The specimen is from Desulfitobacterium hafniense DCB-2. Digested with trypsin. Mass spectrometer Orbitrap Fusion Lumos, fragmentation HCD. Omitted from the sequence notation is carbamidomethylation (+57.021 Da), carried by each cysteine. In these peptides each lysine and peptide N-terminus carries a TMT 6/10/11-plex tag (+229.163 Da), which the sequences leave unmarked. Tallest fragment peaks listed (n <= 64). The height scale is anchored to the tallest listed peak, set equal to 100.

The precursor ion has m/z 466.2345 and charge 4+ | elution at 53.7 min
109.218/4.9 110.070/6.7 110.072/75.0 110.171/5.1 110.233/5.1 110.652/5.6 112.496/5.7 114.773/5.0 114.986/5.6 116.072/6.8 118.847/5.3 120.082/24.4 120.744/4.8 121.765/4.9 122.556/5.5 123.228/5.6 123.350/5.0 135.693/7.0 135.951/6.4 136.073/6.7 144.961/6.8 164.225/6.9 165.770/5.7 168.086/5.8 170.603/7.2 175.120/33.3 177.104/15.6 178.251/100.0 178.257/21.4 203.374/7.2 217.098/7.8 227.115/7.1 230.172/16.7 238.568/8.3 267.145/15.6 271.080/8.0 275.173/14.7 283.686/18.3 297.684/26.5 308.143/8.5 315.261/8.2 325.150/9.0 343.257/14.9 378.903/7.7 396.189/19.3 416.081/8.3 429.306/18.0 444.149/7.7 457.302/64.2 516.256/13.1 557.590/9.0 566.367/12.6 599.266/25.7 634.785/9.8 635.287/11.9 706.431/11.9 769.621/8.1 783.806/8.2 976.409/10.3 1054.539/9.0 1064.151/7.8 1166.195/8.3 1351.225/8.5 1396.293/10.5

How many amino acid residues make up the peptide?
Number of residues: 14.

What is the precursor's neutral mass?
The calculation (m/z − 1.00728) × 4 returns 1860.909 Da.

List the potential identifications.
LNHAGFSDEESRDR [99%]

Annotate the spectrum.
110.072 = imm(H); 457.302 = b(2); 175.120 = y(1); 297.684 = b(3)²⁺; 599.266 = y(10)²⁺; 120.082 = imm(F); 396.189 = y(6)²⁺; 429.306 = a(2); 230.172 = whole tag; 267.145 = y(4)²⁺; 343.257 = b(1); 516.256 = y(4)-NH3; 566.367 = a(3); 635.287 = y(11)²⁺ M+1; 976.409 = y(8)-NH3; 634.785 = y(11)²⁺; 315.261 = a(1)

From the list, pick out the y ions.
y1, y4, y6, y10 and y11.